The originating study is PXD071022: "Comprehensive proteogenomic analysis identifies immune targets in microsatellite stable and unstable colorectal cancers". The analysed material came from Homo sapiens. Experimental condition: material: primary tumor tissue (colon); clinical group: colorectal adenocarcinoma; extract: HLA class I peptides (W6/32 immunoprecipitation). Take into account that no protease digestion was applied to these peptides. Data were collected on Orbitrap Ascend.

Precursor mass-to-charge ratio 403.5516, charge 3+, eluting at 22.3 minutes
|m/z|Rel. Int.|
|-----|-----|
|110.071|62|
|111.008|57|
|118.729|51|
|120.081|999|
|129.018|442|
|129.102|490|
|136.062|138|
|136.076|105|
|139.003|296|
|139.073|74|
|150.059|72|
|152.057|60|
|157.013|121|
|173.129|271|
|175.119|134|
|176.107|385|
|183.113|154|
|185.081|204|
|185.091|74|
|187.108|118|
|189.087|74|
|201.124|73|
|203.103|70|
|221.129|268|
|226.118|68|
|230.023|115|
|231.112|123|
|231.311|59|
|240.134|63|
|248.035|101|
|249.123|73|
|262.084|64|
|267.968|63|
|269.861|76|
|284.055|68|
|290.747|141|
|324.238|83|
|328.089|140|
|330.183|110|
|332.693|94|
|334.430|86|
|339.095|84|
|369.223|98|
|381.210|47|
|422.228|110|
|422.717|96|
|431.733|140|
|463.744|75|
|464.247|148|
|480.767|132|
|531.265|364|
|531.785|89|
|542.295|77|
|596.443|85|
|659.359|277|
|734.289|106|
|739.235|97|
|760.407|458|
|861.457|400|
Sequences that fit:
  FTVTTKNQNR, confident
PTMs: none; Chemical formula: C51H85N17O17; Monoisotopic mass: 1207.6309 Da; Mass error: +1.7 ppm; Share of listed intensity explained: 39%; Cleavages seen: 6 of 9; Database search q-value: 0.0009; Protein match: IgGFc-binding protein (FCGBP, Q9Y6R7); Protein's organism: Homo sapiens
Fragment ions: 120.081 imm. F | 175.119 y1 | 221.129 a2 | 231.112 b2-H2O | 249.123 b2 | 330.183 y5²⁺ | 422.228 y7-H2O²⁺ | 422.717 y7-NH3²⁺ | 480.767 y8²⁺ | 531.265 y4 | 659.359 y5 | 760.407 y6 | 861.457 y7